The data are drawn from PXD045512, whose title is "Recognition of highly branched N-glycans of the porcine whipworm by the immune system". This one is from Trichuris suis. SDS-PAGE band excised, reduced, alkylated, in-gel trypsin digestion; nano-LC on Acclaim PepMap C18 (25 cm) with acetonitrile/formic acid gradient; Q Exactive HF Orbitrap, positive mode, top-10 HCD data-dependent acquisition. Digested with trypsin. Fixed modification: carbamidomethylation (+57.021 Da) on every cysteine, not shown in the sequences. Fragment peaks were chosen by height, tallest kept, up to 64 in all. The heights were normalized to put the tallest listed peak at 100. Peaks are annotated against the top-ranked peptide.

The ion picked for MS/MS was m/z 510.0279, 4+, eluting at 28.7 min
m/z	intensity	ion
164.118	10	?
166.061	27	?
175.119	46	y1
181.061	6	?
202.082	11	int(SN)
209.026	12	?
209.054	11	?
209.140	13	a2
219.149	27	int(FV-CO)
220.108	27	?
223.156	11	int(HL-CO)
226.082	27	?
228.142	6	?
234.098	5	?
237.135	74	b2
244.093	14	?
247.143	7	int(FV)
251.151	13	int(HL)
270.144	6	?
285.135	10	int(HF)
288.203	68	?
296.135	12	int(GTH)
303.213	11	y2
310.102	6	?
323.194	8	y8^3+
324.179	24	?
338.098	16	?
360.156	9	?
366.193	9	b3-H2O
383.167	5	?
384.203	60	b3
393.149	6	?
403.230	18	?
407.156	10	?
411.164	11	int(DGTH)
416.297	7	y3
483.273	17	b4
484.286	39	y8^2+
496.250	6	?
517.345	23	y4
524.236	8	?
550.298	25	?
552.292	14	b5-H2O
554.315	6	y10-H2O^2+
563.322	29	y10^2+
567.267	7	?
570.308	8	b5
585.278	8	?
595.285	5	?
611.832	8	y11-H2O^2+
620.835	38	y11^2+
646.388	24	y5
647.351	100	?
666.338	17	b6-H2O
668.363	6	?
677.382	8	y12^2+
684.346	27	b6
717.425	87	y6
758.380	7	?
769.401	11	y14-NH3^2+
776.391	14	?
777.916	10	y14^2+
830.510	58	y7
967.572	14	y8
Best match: VHFVSNIDGTHLAETLKR (99%)
PTMs: none
Theoretical neutral mass: 2036.0803 Da
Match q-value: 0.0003
From protein: Glucose-6-phosphate isomerase (M513_06373, A0A085M671)
Residues: 331-348
Order not shown by the fragments: V1-H2, G9-T10